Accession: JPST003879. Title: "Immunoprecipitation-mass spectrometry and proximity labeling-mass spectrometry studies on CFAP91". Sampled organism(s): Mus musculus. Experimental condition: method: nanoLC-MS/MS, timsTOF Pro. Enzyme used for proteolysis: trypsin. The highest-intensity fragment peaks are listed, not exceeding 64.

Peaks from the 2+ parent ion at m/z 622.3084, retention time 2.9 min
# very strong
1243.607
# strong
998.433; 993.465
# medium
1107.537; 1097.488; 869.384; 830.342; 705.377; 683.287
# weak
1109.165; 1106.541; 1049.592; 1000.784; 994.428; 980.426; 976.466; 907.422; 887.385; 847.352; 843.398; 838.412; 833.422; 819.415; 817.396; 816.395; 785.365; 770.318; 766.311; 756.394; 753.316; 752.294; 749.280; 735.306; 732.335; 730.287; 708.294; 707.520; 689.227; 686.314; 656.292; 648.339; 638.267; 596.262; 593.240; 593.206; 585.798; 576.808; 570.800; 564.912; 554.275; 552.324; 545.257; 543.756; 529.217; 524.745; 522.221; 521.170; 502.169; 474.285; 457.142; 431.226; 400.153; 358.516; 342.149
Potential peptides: {"HLC(+57.02)QGSSVEVK": "99%"}
Formula: C51H86N16O18S
Calculated mass: 1242.6027 Da
Error: -0.3 ppm
Share of listed intensity explained: 65%
Backbone bonds with an ion: 10 of 10
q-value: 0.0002
Matched peaks: b(6)^2 342.149, y(4) 474.285, b(4)-17 522.221, y(10)-17^2 545.257, b(5) 596.262, y(6) 648.339, b(6) 683.287, y(7) 705.377, b(7)-18 752.294, b(7) 770.318, y(8)-17 816.395, y(8) 833.422, b(8) 869.384, b(9)-18 980.426, y(9) 993.465, b(9) 998.433, b(10) 1097.488, y(10) 1106.541, p 1243.607